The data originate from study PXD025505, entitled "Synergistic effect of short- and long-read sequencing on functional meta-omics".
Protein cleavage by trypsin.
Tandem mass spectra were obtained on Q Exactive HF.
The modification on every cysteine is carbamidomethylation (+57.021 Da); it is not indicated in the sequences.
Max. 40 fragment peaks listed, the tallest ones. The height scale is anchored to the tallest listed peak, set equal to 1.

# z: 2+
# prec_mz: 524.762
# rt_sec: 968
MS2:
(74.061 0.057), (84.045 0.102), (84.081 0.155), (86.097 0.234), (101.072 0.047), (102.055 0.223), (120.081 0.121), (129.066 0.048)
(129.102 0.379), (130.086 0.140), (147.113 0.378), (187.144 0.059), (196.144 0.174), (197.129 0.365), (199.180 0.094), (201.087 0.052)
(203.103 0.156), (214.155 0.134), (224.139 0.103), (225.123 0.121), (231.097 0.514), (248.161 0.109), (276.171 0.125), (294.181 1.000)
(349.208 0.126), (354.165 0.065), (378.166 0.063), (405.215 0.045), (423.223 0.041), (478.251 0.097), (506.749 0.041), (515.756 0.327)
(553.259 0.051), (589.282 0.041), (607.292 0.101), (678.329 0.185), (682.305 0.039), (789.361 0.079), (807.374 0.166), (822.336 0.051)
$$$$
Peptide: QLEAEETTK
P(correct): 99%
PTMs: none | Calculated mass: 1047.5084 Da | Bonds covered: 7 of 8 | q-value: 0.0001 | Observed mass: 1047.509 Da | Order not shown by the fragments: Q1-L2
Assignments: imm(T) 74.06, imm(E-H2O) 84.05, imm(K-NH3) 84.08, imm(L/I) 86.10, a1 101.07, imm(E) 102.06, y1-H2O 129.10, y1-NH3 130.09, y1 147.11, a2 214.16, b2-H2O 224.14, b2-NH3 225.12, y2 248.16, y3 349.21, b3-NH3 354.17, y4 478.25, precursor-H2O^2+ 515.76, b5-H2O 553.26, y5-H2O 589.28, y5 607.29, y6 678.33, b6-H2O 682.31, y7-H2O 789.36, y7 807.37